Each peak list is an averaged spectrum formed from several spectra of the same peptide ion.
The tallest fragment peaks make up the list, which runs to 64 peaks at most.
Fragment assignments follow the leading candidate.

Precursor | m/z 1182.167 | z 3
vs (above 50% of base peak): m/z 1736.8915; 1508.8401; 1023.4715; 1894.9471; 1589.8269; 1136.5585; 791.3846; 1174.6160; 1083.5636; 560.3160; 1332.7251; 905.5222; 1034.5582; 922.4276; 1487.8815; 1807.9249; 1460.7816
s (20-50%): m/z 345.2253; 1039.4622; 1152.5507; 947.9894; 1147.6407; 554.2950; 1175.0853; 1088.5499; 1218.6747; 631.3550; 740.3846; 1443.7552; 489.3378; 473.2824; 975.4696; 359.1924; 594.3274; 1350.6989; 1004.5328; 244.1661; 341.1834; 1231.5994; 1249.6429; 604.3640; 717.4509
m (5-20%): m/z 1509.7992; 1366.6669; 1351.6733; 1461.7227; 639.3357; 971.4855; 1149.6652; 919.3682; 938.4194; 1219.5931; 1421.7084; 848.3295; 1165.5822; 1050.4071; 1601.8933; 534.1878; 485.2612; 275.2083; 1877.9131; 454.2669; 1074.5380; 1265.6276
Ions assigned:
345.2253 → y3
473.2824 → y4
534.1878 → b5
560.3160 → y5
631.3550 → y6
791.3846 → y7
848.3295 → b7
919.3682 → b8
922.4276 → y8
1023.4715 → y9
1050.4071 → b9
1136.5585 → y10
1249.6429 → y11
1350.6989 → y12
Proposed peptides:
  GSMEEWQAMGVM(ox)N(deam)YEM(ox)ESATLLTMC(cam)ASQGLR	70%
  GSMEEWQAM(ox)GVMN(deam)YEM(ox)ESATLLTMC(cam)ASQGLR	10%
  GSMEEWQAM(ox)GVM(ox)N(deam)YEMESATLLTMC(cam)ASQGLR	10%
Too few site-determining ions to place the modification firmly.

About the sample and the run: This one is from Escherichia coli. For these spectra the fragmentation method was HCD.